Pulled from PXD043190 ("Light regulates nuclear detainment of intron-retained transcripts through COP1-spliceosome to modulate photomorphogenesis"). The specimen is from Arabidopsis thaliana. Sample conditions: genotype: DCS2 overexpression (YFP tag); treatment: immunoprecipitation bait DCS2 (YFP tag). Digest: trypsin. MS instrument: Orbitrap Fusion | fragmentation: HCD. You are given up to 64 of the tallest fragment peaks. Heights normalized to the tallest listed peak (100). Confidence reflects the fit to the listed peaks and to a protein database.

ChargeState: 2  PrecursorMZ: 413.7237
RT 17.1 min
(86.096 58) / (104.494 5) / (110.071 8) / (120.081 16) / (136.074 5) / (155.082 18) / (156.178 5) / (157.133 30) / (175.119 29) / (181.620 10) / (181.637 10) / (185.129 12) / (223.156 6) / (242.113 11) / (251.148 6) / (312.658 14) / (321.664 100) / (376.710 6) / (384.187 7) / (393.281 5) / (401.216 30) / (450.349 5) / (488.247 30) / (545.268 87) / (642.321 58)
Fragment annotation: 86.10: imm L/I | 155.08: internal PG | 157.13: a2 | 175.12: y1 | 185.13: b2 | 242.11: internal PGS | 312.66: y6-18^2+ | 321.66: y6^2+ | 384.19: y3-17 | 401.22: y3 | 488.25: y4 | 545.27: y5 | 642.32: y6
Peptide: IAPGSPER
Chance of being right: 0.99
Other candidates: none in contention
Mods: none
Error: -2.0 ppm
Explained intensity: 85%
Backbone bonds with an ion: 5 of 7
Specificity: one end was not made by the enzyme